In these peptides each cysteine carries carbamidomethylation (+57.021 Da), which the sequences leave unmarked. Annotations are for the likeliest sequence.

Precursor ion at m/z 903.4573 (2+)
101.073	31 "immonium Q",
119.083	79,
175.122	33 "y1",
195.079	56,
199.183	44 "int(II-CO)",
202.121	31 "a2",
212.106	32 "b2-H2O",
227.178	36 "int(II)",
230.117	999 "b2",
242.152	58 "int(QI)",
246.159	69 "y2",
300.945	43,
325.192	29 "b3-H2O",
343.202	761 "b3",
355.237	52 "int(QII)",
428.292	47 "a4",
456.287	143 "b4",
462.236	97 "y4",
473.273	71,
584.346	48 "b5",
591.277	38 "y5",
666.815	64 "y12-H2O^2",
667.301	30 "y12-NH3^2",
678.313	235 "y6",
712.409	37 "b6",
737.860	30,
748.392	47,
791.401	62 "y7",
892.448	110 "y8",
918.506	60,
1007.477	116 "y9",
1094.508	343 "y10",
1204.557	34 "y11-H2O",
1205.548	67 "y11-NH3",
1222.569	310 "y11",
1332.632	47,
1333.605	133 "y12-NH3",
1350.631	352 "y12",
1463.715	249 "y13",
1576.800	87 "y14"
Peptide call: TQIIQQSDTISESEAR (confidence 99%)
Molecular formula: C73H124N22O31 | Theoretical neutral mass: 1804.8803 Da | Precursor error: +10.9 ppm | Cleavages seen: 13 of 15 | Taxon: Carnobacterium maltaromaticum | Neutral mass: 1804.900 Da | Residues the ladder does not order: T1-Q2, S13-E14

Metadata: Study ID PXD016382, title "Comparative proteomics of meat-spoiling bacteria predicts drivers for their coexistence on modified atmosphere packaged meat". Conditions of this sample: material: bacterial cells; medium: meat simulation medium; time: exponential growth phase. The digesting enzyme was trypsin. Instrument and fragmentation method: Q Exactive HF-X, HCD.